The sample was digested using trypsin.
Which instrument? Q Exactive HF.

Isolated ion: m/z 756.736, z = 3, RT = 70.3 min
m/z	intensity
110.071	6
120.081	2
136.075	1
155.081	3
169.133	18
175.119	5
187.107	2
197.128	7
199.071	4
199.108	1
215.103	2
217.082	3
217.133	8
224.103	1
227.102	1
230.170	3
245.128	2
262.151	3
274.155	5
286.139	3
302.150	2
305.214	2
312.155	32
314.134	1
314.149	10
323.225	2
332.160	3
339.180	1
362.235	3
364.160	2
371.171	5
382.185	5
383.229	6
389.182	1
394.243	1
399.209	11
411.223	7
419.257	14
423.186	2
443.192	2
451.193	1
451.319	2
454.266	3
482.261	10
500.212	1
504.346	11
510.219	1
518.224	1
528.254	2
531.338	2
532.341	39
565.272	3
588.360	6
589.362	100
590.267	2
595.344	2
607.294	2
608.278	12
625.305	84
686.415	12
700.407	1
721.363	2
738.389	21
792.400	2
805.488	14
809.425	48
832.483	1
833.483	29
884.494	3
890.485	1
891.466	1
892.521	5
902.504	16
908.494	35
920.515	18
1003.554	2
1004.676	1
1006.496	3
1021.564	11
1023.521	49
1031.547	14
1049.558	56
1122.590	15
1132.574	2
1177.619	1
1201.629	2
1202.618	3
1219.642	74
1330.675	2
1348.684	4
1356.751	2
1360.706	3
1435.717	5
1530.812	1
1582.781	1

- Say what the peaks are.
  {"immonium H": 110.071, "immonium F": 120.081, "int GP": 155.081, "int PV-CO": 169.133, "y1": 175.119, "int VD-CO": 187.107, "int PV": 197.128, "int SE-H2O": 199.071, "int EP-CO": 199.108, "int VD": 215.103, "int SE": 217.082, "int PF-CO": 217.133, "int EP": 227.102, "int PF": 245.128, "y2": 262.151, "int DVA": 286.139, "int GPF": 302.150, "whole tag": 305.214, "int PVD": 312.155, "int SEP": 314.134, "int PFS-H2O": 314.149, "int PFS": 332.160, "b1": 362.235, "int PEH": 364.160, "y3-NH3": 382.185, "int GPFS": 389.182, "y3": 399.209, "int PVDV": 411.223, "b2": 419.257, "int PEHS": 451.193, "int PVDVA": 482.261, "a3": 504.346, "y4": 528.254, "b3": 532.341, "b4": 589.362, "int PVDVAI": 595.344, "y5-H2O": 607.294, "y5-NH3": 608.278, "y5": 625.305, "b5": 686.415, "y6-NH3": 721.363, "y6": 738.389, "y7-NH3": 792.400, "a6": 805.488, "y7": 809.425, "b6": 833.483, "y8-H2O": 890.485, "y8-NH3": 891.466, "a7": 892.521, "b7-H2O": 902.504, "y8": 908.494, "b7": 920.515, "y9-NH3": 1006.496, "a8": 1021.564, "y9": 1023.521, "b8-H2O": 1031.547, "b8": 1049.558, "y10": 1122.590, "y11-H2O": 1201.629, "y11-NH3": 1202.618, "y11": 1219.642, "y12-H2O": 1330.675, "y12": 1348.684, "b11": 1360.706, "y13": 1435.717, "b13": 1530.812, "y14": 1582.781}

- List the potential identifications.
  [+304.2071]-GGIGPFSEPVDVAIPEHSR
Estimated probability: 99%

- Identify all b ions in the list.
  b1, b2, b3, b4, b5, b6, b7, b8, b11 and b13.

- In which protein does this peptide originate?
  Tyrosine-protein kinase Mer (Mertk, P57097), residues 462 to 480.

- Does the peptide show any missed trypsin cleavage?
  Zero missed sites.